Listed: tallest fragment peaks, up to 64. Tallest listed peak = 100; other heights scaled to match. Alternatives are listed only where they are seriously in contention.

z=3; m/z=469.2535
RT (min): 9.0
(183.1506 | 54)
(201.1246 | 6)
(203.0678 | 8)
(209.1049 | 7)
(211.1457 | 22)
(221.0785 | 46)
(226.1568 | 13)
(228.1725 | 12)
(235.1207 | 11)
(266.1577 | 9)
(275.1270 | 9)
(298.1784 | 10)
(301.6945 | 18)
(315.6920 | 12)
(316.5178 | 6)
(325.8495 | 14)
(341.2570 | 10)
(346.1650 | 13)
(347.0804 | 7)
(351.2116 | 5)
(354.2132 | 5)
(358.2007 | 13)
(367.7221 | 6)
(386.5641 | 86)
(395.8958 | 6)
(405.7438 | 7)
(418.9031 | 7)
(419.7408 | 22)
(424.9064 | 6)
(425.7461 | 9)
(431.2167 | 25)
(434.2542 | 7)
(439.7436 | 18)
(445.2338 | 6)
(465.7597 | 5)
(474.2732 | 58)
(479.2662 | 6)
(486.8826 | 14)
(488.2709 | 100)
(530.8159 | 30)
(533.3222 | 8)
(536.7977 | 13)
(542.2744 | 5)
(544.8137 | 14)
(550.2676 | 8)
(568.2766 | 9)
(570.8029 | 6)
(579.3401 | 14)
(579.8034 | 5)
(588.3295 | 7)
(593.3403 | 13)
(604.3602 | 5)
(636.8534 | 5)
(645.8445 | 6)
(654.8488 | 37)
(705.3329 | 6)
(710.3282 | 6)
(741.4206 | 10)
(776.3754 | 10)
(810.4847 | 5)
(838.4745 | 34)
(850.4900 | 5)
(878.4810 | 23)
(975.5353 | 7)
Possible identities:
1. PPKAHVAHHPISD - 0.99
Modified residues: none; Error: +8.8 ppm; Cleavages seen: 10 of 12; From protein: HLA class I histocompatibility antigen, alpha chain F (HLA-F, P30511); Location: 205-217; Measured neutral mass: 1404.739 Da; Order not shown by the fragments: P2-K3, A4-H5
Marked peaks: 221.08 y2 | 431.22 y4 | 568.28 y5 | 705.33 y6 | 776.38 y7 | 542.27 y10^2+ | 654.85 y12^2+ | 266.16 b5^2+ | 315.69 b6^2+ | 351.21 b7^2+ | 838.47 b8 | 419.74 b8^2+ | 975.54 b9 | 488.27 b9^2+ | 536.80 b10^2+ | 593.34 b11^2+ | 636.85 b12^2+ | 203.07 y2-H2O | 550.27 y5-H2O | 645.84 y12-H2O^2+ | 479.27 b9-H2O^2+ | 810.48 a8 | 298.18 internal PIS | 346.17 internal AHH | 434.25 internal PKAH | 445.23 internal HVAH | 533.32 internal PKAHV | 604.36 internal PKAHVA

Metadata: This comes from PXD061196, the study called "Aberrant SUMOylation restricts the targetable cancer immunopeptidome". The sample is from Homo sapiens. Experimental condition: strain: Karpas-1106P; material: cells (cell line); health: primary mediastinal large B-cell lymphoma; extract: HLA class-I bound peptides (W6/32 immunopurification). Data were acquired on peptides that had not been treated with a protease. Acquisition details: instrument Q Exactive, fragmentation HCD.